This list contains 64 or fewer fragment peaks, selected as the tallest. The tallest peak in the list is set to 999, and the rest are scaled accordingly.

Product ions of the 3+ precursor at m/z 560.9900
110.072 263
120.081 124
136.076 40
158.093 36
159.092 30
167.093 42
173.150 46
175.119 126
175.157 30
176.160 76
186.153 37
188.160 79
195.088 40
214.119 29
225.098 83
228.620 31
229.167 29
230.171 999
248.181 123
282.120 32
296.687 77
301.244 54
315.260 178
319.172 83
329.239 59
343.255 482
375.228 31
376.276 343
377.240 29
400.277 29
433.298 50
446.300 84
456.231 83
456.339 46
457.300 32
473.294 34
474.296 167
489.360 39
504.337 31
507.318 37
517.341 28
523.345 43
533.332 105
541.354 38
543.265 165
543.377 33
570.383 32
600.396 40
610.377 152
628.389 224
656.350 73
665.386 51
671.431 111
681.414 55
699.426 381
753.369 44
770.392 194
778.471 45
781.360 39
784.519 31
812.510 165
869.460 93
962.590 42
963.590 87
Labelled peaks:
110.072,imm. H
158.093,y1-NH3
167.093,internal HG-CO
175.119,y1
195.088,internal HG
214.119,internal VN
225.098,internal SH
228.620,y4++
230.171,intact tag
282.120,internal SHG
315.260,a1
319.172,y3
343.255,b1
456.231,y4
523.345,b3-H2O
541.354,b3
543.265,y5
600.396,a4
610.377,b4-H2O
628.389,b4
656.350,y6
671.431,a5
681.414,b5-H2O
699.426,b5
753.369,y7-NH3
770.392,y7
784.519,a6
812.510,b6
869.460,y8
Peptide call: (+229.16)-LPTSALVNLSHGSR
ID confidence: good, 90%
Lower-ranked matches: none found
PTMs: a TMT 6/10/11-plex tag on the N-terminus
Chemical formula: C70[13C]4H126N21[15N]O22
Intensity explained: 66%
Cleavages seen: 11 of 13
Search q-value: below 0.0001
Measured neutral mass: 1679.948 Da

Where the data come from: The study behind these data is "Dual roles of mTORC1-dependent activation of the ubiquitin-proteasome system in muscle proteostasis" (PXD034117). Derived from Mus musculus. Digestion protease: trypsin. Data were collected on Q Exactive HF.